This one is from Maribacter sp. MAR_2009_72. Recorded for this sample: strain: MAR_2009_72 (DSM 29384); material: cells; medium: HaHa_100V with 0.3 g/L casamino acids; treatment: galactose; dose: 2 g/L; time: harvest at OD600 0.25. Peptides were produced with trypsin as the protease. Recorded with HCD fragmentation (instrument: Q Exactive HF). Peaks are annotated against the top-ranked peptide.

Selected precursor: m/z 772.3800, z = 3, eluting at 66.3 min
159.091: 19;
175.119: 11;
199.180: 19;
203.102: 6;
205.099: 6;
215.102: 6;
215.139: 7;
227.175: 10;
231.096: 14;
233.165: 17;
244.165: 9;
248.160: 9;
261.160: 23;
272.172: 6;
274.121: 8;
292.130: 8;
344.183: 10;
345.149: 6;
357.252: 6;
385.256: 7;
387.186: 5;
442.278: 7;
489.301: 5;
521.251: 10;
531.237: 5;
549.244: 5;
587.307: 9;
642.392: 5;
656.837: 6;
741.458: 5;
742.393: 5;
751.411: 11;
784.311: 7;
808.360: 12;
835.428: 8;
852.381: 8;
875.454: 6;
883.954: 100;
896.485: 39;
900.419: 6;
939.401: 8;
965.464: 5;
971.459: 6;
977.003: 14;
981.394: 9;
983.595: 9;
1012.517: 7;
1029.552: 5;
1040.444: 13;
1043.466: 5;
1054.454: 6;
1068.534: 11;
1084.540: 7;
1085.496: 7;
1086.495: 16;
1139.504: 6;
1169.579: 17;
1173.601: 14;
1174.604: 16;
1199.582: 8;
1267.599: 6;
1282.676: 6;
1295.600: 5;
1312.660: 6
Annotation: 175.119 -> y1 | 442.278 -> y4 | 642.392 -> y6 | 741.458 -> y7 | 983.595 -> y9 | 742.393 -> y13^2 | 835.428 -> y15^2 | 883.954 -> y16^2 | 977.003 -> y17^2 | 1012.517 -> y18^2 | 1084.540 -> y20^2 | 205.099 -> b2 | 292.130 -> b3 | 549.244 -> b5 | 875.454 -> y16-NH3^2 | 274.121 -> b3-H2O | 345.149 -> b4-H2O | 531.237 -> b5-H2O | 1085.496 -> b10-NH3 | 521.251 -> a5 | 159.091 -> imm W
Best match: FGSAWPGENRDN(deam)EIVSIPGLR
Confidence in the match: 60%
Other possibilities: FGSAWPGEN(deam)RDNEIVSIPGLR (prob. 35%)
The peaks do not settle the modification site.
Protein match: Cell division protein FtsA (ftsA, A0A1H4JFH8)
Position in protein: 260-280